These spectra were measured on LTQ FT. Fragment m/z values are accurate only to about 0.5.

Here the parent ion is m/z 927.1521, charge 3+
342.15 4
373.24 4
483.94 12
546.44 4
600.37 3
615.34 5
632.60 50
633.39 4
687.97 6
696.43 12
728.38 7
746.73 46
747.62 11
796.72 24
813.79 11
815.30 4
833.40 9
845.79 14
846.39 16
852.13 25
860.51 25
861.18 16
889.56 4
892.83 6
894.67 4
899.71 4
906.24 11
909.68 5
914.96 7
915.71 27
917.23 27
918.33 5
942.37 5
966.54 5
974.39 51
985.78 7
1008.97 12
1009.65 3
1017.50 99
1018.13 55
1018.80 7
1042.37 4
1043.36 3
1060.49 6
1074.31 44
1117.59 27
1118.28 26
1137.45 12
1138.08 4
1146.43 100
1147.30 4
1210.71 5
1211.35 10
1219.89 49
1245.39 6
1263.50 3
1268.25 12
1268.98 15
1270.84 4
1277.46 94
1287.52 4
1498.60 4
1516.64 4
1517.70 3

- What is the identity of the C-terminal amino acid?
  Arginine, symbol R.

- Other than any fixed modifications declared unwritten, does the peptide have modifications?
  Yes. What should be reported: oxidation on M19.

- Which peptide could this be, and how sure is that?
  LLDFGSLSNLQVTQPTVGM[Oxidation]NFKTPR
Certainty: fairly high
Runners-up: none found

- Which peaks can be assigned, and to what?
  1146.43	y21 2+
1017.50	y18 2+
1277.46	y23 2+
974.39	y17 2+
632.60	y11 2+
1219.89	y22 2+
746.73	y13 2+
1074.31	y19 2+
917.23	y16 2+
1117.59	y20 2+
860.51	y15 2+
796.72	y14 2+
696.43	y12 2+
1137.45	y21-H2O 2+ or y21-NH3 2+
483.94	y8 2+
1268.25	y23-H2O 2+
813.79	y22 3+
833.40	b8
728.38	b7-H2O
1060.49	b10
615.34	b6-H2O
966.54	y8
1210.71	y22-H2O 2+
1516.64	b14
342.15	b3
546.44	b5
373.24	y3
1287.52	b12
1517.70	b14 iso1
1009.65	b19 2+
1263.50	y11